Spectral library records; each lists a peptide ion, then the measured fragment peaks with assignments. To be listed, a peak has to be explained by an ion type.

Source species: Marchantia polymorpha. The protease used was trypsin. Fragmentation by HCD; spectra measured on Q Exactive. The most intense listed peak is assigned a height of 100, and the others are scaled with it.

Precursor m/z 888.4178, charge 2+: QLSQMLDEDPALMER
	[1535.69, 11] (y13 iso1)
	[1534.70, 9] (y13)
	[1319.60, 12] (y11)
	[1188.56, 27] (y10)
	[1075.48, 34] (y9)
	[1042.45, 7] (b9-H2O)
	[960.45, 18] (y8)
	[879.92, 57] (parent-H2O^2 iso1)
	[879.42, 43] (parent-H2O^2)
	[831.40, 15] (y7)
	[716.38, 100] (y6)
	[588.29, 7] (b5)
	[571.26, 18] (b5-NH3)
	[548.29, 7] (y4)
	[460.22, 5] (int(LSQM))
	[457.24, 5] (b4)
	[440.21, 33] (b4-NH3)
	[439.23, 9] (b4-H2O)
	[435.20, 16] (y3)
	[373.19, 5] (int(QML))
	[347.14, 8] (int(SQM))
	[329.18, 18] (b3)
	[312.15, 8] (b3-NH3)
	[311.17, 16] (b3-H2O)
	[304.16, 10] (y2)
	[242.15, 29] (b2)
	[225.12, 9] (b2-NH3)
	[224.14, 10] (b2-H2O)
	[216.10, 33] (int(SQ))
	[214.16, 45] (a2)
	[198.09, 12] (int(SQ-H2O))
	[175.12, 21] (y1)
	[169.10, 8] (int(PA))
	[101.07, 14] (a1)
Confidence: 0.99

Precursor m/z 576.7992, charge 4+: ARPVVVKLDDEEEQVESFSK
	[824.41, 16] (y7)
	[807.39, 18] (y7-NH3)
	[804.91, 22] (b14^2)
	[740.89, 22] (b13^2)
	[731.88, 8] (b13-H2O^2)
	[696.36, 54] (y6)
	[676.36, 27] (b12^2)
	[622.40, 50] (b6)
	[611.85, 23] (b11^2)
	[597.29, 64] (y5)
	[594.41, 8] (a6)
	[579.28, 17] (y5-H2O)
	[547.32, 26] (b10^2)
	[523.34, 40] (b5)
	[489.81, 19] (b9^2)
	[468.25, 41] (y4)
	[424.27, 22] (b4)
	[403.71, 15] (y7-H2O^2)
	[381.21, 13] (y3)
	[259.09, 11] (int(EE))
	[258.11, 8] (int(EQ))
	[241.08, 14] (int(EE-H2O))
	[240.10, 14] (int(EQ-H2O))
	[235.11, 8] (int(SF))
	[234.15, 39] (y2)
	[229.12, 12] (int(LD))
	[228.15, 22] (b2)
	[217.08, 9] (int(ES))
	[216.14, 8] (y2-H2O)
	[211.12, 18] (b2-NH3)
	[201.12, 17] (int(LD-CO))
	[147.11, 12] (y1)
	[130.09, 7] (y1-NH3)
	[129.10, 50] (y1-H2O)
	[120.08, 30] (imm(F))
	[102.06, 100] (imm(E))
	[101.07, 31] (imm(Q))
Confidence: 0.99

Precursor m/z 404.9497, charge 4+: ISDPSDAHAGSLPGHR
	[794.43, 29] (y8)
	[666.37, 7] (y6)
	[651.32, 29] (y13^2)
	[642.32, 8] (y13-H2O^2)
	[602.80, 26] (y12^2)
	[593.79, 5] (y12-H2O^2)
	[579.34, 6] (y5)
	[559.28, 8] (y11^2)
	[508.22, 13] (int(PSDAH))
	[501.76, 10] (y10^2)
	[466.25, 100] (y4)
	[449.23, 6] (y4-NH3)
	[434.55, 20] (y13^3)
	[411.16, 5] (int(SDAH))
	[371.16, 8] (int(PSDA))
	[369.20, 27] (y3)
	[312.18, 7] (y2)
	[300.12, 13] (int(SDP))
	[233.63, 56] (y4^2)
	[213.09, 5] (int(DP))
	[209.10, 13] (int(AH))
	[203.07, 26] (int(SD))
	[201.12, 21] (b2)
	[185.09, 18] (int(PS))
	[175.12, 35] (y1)
	[175.07, 28] (int(SD-CO))
	[173.13, 28] (a2)
	[157.10, 7] (int(PS-CO))
	[110.07, 30] (imm(H))
Confidence: 0.99